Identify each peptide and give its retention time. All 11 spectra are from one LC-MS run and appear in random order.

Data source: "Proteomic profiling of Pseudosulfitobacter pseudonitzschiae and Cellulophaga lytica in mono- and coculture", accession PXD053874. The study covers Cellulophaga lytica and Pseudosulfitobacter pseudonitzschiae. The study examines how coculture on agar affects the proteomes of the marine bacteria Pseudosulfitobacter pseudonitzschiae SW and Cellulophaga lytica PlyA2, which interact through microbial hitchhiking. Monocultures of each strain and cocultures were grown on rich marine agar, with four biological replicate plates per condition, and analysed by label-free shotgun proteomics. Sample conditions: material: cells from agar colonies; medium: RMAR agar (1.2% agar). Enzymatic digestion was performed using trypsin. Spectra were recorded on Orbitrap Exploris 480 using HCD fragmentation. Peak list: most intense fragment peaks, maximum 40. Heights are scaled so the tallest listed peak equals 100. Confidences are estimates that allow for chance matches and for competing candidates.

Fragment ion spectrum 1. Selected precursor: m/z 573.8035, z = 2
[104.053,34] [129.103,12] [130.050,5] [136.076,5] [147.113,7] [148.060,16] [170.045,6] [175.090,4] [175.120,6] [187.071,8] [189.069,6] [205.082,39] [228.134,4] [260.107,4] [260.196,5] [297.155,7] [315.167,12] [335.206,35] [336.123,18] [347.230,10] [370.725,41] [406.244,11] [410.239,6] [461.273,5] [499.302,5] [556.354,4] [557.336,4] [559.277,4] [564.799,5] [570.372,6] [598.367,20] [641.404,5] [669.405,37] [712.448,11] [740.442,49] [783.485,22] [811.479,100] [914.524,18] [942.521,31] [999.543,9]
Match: RLSAAVAAAMGE, near certain, 99%
Identified fragments:
[104.053,34][imm M] [129.103,12][unassigned] [130.050,5][y(1)-H2O] [136.076,5][unassigned] [147.113,7][unassigned] [148.060,16][y(1)] [170.045,6][unassigned] [175.090,4][unassigned] [175.120,6][unassigned] [187.071,8][y(2)-H2O] [189.069,6][internal MG] [205.082,39][y(2)] [228.134,4][unassigned] [260.107,4][internal AMG] [260.196,5][unassigned] [297.155,7][unassigned] [315.167,12][unassigned] [335.206,35][b(7)++] [336.123,18][y(3)] [347.230,10][unassigned] [370.725,41][b(8)++] [406.244,11][b(9)++] [410.239,6][unassigned] [461.273,5][unassigned] [499.302,5][b(5)] [556.354,4][unassigned] [557.336,4][unassigned] [559.277,4][unassigned] [564.799,5][precursor-H2O++] [570.372,6][a(6)] [598.367,20][b(6)] [641.404,5][unassigned] [669.405,37][b(7)] [712.448,11][a(8)] [740.442,49][b(8)] [783.485,22][a(9)] [811.479,100][b(9)] [914.524,18][a(10)] [942.521,31][b(10)] [999.543,9][b(11)]
Retention time: 26.3 min

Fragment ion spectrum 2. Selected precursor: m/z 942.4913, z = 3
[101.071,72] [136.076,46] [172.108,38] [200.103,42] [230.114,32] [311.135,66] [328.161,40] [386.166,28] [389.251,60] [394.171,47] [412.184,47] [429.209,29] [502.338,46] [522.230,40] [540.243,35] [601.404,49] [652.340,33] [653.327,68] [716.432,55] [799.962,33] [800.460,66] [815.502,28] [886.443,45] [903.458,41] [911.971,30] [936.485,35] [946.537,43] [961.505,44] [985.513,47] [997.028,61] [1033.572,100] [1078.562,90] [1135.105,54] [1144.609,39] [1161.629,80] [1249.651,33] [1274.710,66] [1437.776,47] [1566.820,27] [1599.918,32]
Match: QAQTQLYAVQQEYLQSMVDVINKK, near certain, 99%
Identified fragments:
[101.071,72][a(1)] [136.076,46][imm Y] [172.108,38][a(2)] [200.103,42][b(2)] [230.114,32][internal QT] [311.135,66][b(3)-NH3] [328.161,40][b(3)] [386.166,28][internal QQE] [389.251,60][y(3)] [394.171,47][unassigned] [412.184,47][b(4)-NH3] [429.209,29][b(4)] [502.338,46][y(4)] [522.230,40][unassigned] [540.243,35][b(5)-NH3] [601.404,49][y(5)] [652.340,33][b(6)-H2O] [653.327,68][b(6)-NH3] [716.432,55][y(6)] [799.962,33][unassigned] [800.460,66][unassigned] [815.502,28][y(7)] [886.443,45][b(8)-H2O] [903.458,41][y(15)-NH3++] [911.971,30][y(15)++] [936.485,35][precursor-H2O+++] [946.537,43][y(8)] [961.505,44][y(16)++] [985.513,47][b(9)-H2O] [997.028,61][y(17)++] [1033.572,100][y(9)] [1078.562,90][y(18)++] [1135.105,54][y(19)++] [1144.609,39][y(10)-NH3] [1161.629,80][y(10)] [1249.651,33][y(21)++] [1274.710,66][y(11)] [1437.776,47][y(12)] [1566.820,27][y(13)] [1599.918,32][unassigned]
Retention time: 45.0 min

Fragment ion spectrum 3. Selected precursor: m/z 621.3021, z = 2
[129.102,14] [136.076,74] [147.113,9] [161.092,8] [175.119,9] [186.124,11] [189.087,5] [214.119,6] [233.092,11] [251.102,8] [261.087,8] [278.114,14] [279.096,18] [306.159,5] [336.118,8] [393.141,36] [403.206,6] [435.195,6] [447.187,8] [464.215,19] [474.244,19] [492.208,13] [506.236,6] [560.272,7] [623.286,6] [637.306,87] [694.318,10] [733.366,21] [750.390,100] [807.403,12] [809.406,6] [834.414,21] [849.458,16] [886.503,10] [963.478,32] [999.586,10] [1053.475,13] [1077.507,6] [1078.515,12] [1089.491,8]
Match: YDNVIYANNR, near certain, 99%
Identified fragments:
[129.102,14][unassigned] [136.076,74][imm Y] [147.113,9][unassigned] [161.092,8][unassigned] [175.119,9][y(1)] [186.124,11][internal NV-CO] [189.087,5][unassigned] [214.119,6][internal NV] [233.092,11][unassigned] [251.102,8][a(2)] [261.087,8][b(2)-H2O] [278.114,14][unassigned] [279.096,18][b(2)] [306.159,5][unassigned] [336.118,8][unassigned] [393.141,36][b(3)] [403.206,6][y(3)] [435.195,6][unassigned] [447.187,8][unassigned] [464.215,19][a(4)] [474.244,19][y(4)] [492.208,13][b(4)] [506.236,6][unassigned] [560.272,7][unassigned] [623.286,6][unassigned] [637.306,87][y(5)] [694.318,10][unassigned] [733.366,21][y(6)-NH3] [750.390,100][y(6)] [807.403,12][unassigned] [809.406,6][unassigned] [834.414,21][unassigned] [849.458,16][y(7)] [886.503,10][unassigned] [963.478,32][unassigned] [999.586,10][unassigned] [1053.475,13][unassigned] [1077.507,6][unassigned] [1078.515,12][y(9)] [1089.491,8][unassigned]
Retention time: 19.0 min

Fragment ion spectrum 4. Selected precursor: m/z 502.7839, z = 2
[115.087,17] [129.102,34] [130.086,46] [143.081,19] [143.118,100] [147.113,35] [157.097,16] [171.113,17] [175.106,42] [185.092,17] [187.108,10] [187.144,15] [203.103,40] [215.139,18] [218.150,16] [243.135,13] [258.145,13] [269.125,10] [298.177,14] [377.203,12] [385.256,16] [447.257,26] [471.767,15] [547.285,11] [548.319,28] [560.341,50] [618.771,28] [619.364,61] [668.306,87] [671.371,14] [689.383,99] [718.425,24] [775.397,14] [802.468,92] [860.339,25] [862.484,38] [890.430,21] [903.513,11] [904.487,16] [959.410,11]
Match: AAGSVAYPLR, very likely, 90%
Identified fragments:
[115.087,17][a(2)] [129.102,34][unassigned] [130.086,46][unassigned] [143.081,19][b(2)] [143.118,100][unassigned] [147.113,35][unassigned] [157.097,16][unassigned] [171.113,17][unassigned] [175.106,42][unassigned] [185.092,17][unassigned] [187.108,10][unassigned] [187.144,15][unassigned] [203.103,40][unassigned] [215.139,18][unassigned] [218.150,16][unassigned] [243.135,13][unassigned] [258.145,13][unassigned] [269.125,10][b(4)-H2O] [298.177,14][unassigned] [377.203,12][unassigned] [385.256,16][y(3)] [447.257,26][unassigned] [471.767,15][unassigned] [547.285,11][unassigned] [548.319,28][y(4)] [560.341,50][unassigned] [618.771,28][unassigned] [619.364,61][unassigned] [668.306,87][unassigned] [671.371,14][unassigned] [689.383,99][unassigned] [718.425,24][y(6)] [775.397,14][unassigned] [802.468,92][unassigned] [860.339,25][unassigned] [862.484,38][y(8)] [890.430,21][unassigned] [903.513,11][unassigned] [904.487,16][unassigned] [959.410,11][unassigned]
Retention time: 20.4 min

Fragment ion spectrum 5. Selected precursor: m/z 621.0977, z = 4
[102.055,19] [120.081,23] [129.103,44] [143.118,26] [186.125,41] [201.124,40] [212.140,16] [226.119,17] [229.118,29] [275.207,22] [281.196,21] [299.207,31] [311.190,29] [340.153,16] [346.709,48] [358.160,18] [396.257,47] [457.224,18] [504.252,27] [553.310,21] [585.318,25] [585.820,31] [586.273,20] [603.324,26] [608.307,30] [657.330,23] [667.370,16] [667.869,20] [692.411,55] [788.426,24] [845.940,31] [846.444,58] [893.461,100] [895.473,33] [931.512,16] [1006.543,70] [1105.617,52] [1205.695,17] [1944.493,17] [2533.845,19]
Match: GKIPPQAVDLEEVVIGAMMIDKK, very likely, 90%
Identified fragments:
[102.055,19][imm E] [120.081,23][unassigned] [129.103,44][y(1)-H2O] [143.118,26][unassigned] [186.125,41][b(2)] [201.124,40][internal DL-CO] [212.140,16][unassigned] [226.119,17][internal PQ] [229.118,29][internal DL] [275.207,22][y(2)] [281.196,21][b(3)-H2O] [299.207,31][b(3)] [311.190,29][b(6)++] [340.153,16][internal DLE-H2O] [346.709,48][b(7)++] [358.160,18][internal DLE] [396.257,47][b(4)] [457.224,18][unassigned] [504.252,27][unassigned] [553.310,21][y(10)++] [585.318,25][unassigned] [585.820,31][unassigned] [586.273,20][unassigned] [603.324,26][unassigned] [608.307,30][internal PPQAVD] [657.330,23][unassigned] [667.370,16][y(12)++] [667.869,20][y(12)++ 13C] [692.411,55][b(7)] [788.426,24][y(14)++] [845.940,31][y(15)++] [846.444,58][y(15)++ 13C] [893.461,100][y(8)] [895.473,33][y(16)++] [931.512,16][unassigned] [1006.543,70][y(9)] [1105.617,52][y(10)] [1205.695,17][unassigned] [1944.493,17][unassigned] [2533.845,19][unassigned]
Retention time: 48.2 min

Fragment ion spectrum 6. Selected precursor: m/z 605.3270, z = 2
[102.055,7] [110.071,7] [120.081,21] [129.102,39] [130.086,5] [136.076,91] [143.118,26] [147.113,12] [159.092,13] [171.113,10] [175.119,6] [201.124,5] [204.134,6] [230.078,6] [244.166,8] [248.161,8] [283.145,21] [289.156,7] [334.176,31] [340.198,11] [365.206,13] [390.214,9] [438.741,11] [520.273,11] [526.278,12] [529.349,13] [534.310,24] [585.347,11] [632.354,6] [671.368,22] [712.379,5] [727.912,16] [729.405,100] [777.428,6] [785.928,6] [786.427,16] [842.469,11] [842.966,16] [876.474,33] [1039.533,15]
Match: GLYFPNKWGK, near certain, 99%
Identified fragments:
[102.055,7][unassigned] [110.071,7][unassigned] [120.081,21][imm F] [129.102,39][y(1)-H2O] [130.086,5][y(1)-NH3] [136.076,91][imm Y] [143.118,26][a(2)] [147.113,12][y(1)] [159.092,13][imm W] [171.113,10][b(2)] [175.119,6][unassigned] [201.124,5][unassigned] [204.134,6][y(2)] [230.078,6][unassigned] [244.166,8][unassigned] [248.161,8][unassigned] [283.145,21][unassigned] [289.156,7][unassigned] [334.176,31][b(3)] [340.198,11][internal PNK] [365.206,13][y(6)++] [390.214,9][y(3)] [438.741,11][y(7)++] [520.273,11][y(8)++] [526.278,12][internal PNKW] [529.349,13][unassigned] [534.310,24][unassigned] [585.347,11][unassigned] [632.354,6][y(5)] [671.368,22][unassigned] [712.379,5][y(6)-NH3] [727.912,16][unassigned] [729.405,100][y(6)] [777.428,6][unassigned] [785.928,6][unassigned] [786.427,16][unassigned] [842.469,11][unassigned] [842.966,16][unassigned] [876.474,33][y(7)] [1039.533,15][y(8)]
Retention time: 28.1 min

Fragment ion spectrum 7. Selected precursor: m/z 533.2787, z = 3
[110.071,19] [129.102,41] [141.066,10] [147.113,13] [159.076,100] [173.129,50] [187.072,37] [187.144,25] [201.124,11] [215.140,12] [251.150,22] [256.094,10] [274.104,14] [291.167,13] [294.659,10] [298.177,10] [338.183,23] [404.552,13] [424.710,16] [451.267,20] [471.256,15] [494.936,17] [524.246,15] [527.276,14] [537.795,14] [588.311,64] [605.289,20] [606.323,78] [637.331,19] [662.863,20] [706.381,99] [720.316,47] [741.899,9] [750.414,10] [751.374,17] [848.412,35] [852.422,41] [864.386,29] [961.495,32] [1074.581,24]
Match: DASIHLIKDANEGSK, near certain, 99%
Identified fragments:
[110.071,19][imm H] [129.102,41][y(1)-H2O] [141.066,10][unassigned] [147.113,13][y(1)] [159.076,100][a(2)] [173.129,50][internal SI-CO] [187.072,37][b(2)] [187.144,25][unassigned] [201.124,11][internal SI] [215.140,12][unassigned] [251.150,22][internal IH] [256.094,10][b(3)-H2O] [274.104,14][b(3)] [291.167,13][y(3)] [294.659,10][unassigned] [298.177,10][unassigned] [338.183,23][internal SIH] [404.552,13][unassigned] [424.710,16][y(8)++] [451.267,20][internal SIHL] [471.256,15][y(13)+++] [494.936,17][y(14)+++] [524.246,15][b(5)] [527.276,14][precursor-H2O+++] [537.795,14][y(10)++] [588.311,64][unassigned] [605.289,20][y(6)] [606.323,78][y(11)++] [637.331,19][b(6)] [662.863,20][y(12)++] [706.381,99][y(13)++] [720.316,47][y(7)] [741.899,9][y(14)++] [750.414,10][b(7)] [751.374,17][unassigned] [848.412,35][y(8)] [852.422,41][unassigned] [864.386,29][unassigned] [961.495,32][y(9)] [1074.581,24][y(10)]
Retention time: 16.4 min

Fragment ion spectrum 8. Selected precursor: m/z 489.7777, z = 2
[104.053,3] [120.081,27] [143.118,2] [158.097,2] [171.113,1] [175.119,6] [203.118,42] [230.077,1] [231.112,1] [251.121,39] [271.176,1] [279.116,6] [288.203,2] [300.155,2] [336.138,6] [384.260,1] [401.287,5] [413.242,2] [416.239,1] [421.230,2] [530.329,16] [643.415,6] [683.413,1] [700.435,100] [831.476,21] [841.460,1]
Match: FMGIELIR, near certain, 99%
Identified fragments:
[104.053,3][imm M] [120.081,27][imm F] [143.118,2][internal GI-CO] [158.097,2][unassigned] [171.113,1][internal GI] [175.119,6][y(1)] [203.118,42][unassigned] [230.077,1][unassigned] [231.112,1][unassigned] [251.121,39][a(2)] [271.176,1][y(2)-NH3] [279.116,6][b(2)] [288.203,2][y(2)] [300.155,2][internal GIE] [336.138,6][b(3)] [384.260,1][y(3)-NH3] [401.287,5][y(3)] [413.242,2][internal GIEL] [416.239,1][y(7)++] [421.230,2][unassigned] [530.329,16][y(4)] [643.415,6][y(5)] [683.413,1][y(6)-NH3] [700.435,100][y(6)] [831.476,21][y(7)] [841.460,1][unassigned]
Retention time: 38.4 min

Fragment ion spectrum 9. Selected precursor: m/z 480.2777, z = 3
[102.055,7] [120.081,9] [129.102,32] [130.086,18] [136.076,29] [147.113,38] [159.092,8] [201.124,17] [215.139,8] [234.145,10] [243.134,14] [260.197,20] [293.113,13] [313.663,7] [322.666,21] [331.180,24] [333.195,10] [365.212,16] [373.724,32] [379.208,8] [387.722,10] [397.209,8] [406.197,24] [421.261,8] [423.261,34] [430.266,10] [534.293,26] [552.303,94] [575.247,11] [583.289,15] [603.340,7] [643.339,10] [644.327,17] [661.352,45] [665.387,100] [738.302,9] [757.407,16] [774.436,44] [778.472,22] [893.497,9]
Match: KKTTSDLLEYIK, near certain, 99%
Identified fragments:
[102.055,7][imm E] [120.081,9][unassigned] [129.102,32][b(2)++] [130.086,18][y(1)-NH3] [136.076,29][imm Y] [147.113,38][y(1)] [159.092,8][unassigned] [201.124,17][unassigned] [215.139,8][internal LE-CO] [234.145,10][unassigned] [243.134,14][internal LE] [260.197,20][y(2)] [293.113,13][internal EY] [313.663,7][unassigned] [322.666,21][b(6)-NH3++] [331.180,24][b(6)++] [333.195,10][y(5)++] [365.212,16][unassigned] [373.724,32][unassigned] [379.208,8][b(7)-NH3++] [387.722,10][b(7)++] [397.209,8][unassigned] [406.197,24][internal LEY] [421.261,8][unassigned] [423.261,34][y(3)] [430.266,10][unassigned] [534.293,26][y(4)-H2O] [552.303,94][y(4)] [575.247,11][unassigned] [583.289,15][unassigned] [603.340,7][unassigned] [643.339,10][b(6)-H2O] [644.327,17][b(6)-NH3] [661.352,45][b(6)] [665.387,100][y(5)] [738.302,9][unassigned] [757.407,16][b(7)-NH3] [774.436,44][b(7)] [778.472,22][y(6)] [893.497,9][y(7)]
Retention time: 26.3 min

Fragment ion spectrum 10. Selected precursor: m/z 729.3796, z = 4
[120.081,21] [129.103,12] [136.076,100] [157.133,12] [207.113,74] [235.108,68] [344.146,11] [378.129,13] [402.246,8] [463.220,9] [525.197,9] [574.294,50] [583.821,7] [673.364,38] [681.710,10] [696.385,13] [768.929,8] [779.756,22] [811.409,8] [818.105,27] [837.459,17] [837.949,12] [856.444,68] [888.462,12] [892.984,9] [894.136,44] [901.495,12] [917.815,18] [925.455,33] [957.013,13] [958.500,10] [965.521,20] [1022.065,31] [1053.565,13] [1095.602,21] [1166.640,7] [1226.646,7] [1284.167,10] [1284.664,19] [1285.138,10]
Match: YAIDDFFLQQHKLEIKNDNFFLR, near certain, 99%
Identified fragments:
[120.081,21][imm F] [129.103,12][unassigned] [136.076,100][imm Y] [157.133,12][unassigned] [207.113,74][a(2)] [235.108,68][b(2)] [344.146,11][internal IDD] [378.129,13][internal DDF] [402.246,8][unassigned] [463.220,9][b(4)] [525.197,9][internal DDFF] [574.294,50][unassigned] [583.821,7][y(9)++] [673.364,38][unassigned] [681.710,10][y(16)+++] [696.385,13][y(5)] [768.929,8][y(12)++] [779.756,22][y(18)+++] [811.409,8][y(6)] [818.105,27][y(19)+++] [837.459,17][y(13)++] [837.949,12][unassigned] [856.444,68][y(20)+++] [888.462,12][unassigned] [892.984,9][y(14)-NH3++] [894.136,44][y(21)+++] [901.495,12][y(14)++] [917.815,18][y(22)+++] [925.455,33][y(7)] [957.013,13][y(15)-NH3++] [958.500,10][unassigned] [965.521,20][y(15)++] [1022.065,31][y(16)++] [1053.565,13][unassigned] [1095.602,21][y(17)++] [1166.640,7][y(9)] [1226.646,7][y(19)++] [1284.167,10][y(20)++] [1284.664,19][y(20)++ 13C] [1285.138,10][unassigned]
Retention time: 40.3 min

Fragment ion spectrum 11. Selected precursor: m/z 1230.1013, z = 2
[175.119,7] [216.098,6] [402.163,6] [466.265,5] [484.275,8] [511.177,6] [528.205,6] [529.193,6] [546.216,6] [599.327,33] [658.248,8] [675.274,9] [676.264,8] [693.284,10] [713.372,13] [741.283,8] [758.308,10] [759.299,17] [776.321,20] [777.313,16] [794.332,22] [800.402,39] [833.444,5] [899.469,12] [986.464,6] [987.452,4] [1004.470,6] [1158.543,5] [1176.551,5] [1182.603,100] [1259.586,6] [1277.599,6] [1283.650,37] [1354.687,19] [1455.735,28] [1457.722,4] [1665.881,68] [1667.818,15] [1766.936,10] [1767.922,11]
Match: TNADGSFTPITATPWVSNPNNVR, near certain, 99%
Identified fragments:
[175.119,7][y(1)] [216.098,6][b(2)] [402.163,6][b(4)] [466.265,5][unassigned] [484.275,8][internal PITAT] [511.177,6][unassigned] [528.205,6][b(6)-H2O] [529.193,6][b(6)-NH3] [546.216,6][b(6)] [599.327,33][y(5)] [658.248,8][unassigned] [675.274,9][b(7)-H2O] [676.264,8][b(7)-NH3] [693.284,10][b(7)] [713.372,13][y(6)] [741.283,8][unassigned] [758.308,10][unassigned] [759.299,17][unassigned] [776.321,20][b(8)-H2O] [777.313,16][b(8)-NH3] [794.332,22][b(8)] [800.402,39][y(7)] [833.444,5][y(15)++] [899.469,12][y(8)] [986.464,6][b(10)-H2O] [987.452,4][unassigned] [1004.470,6][b(10)] [1158.543,5][b(12)-H2O] [1176.551,5][b(12)] [1182.603,100][y(10)] [1259.586,6][b(13)-H2O] [1277.599,6][b(13)] [1283.650,37][y(11)] [1354.687,19][y(12)] [1455.735,28][y(13)] [1457.722,4][unassigned] [1665.881,68][y(15)] [1667.818,15][unassigned] [1766.936,10][unassigned] [1767.922,11][unassigned]
Retention time: 34.9 min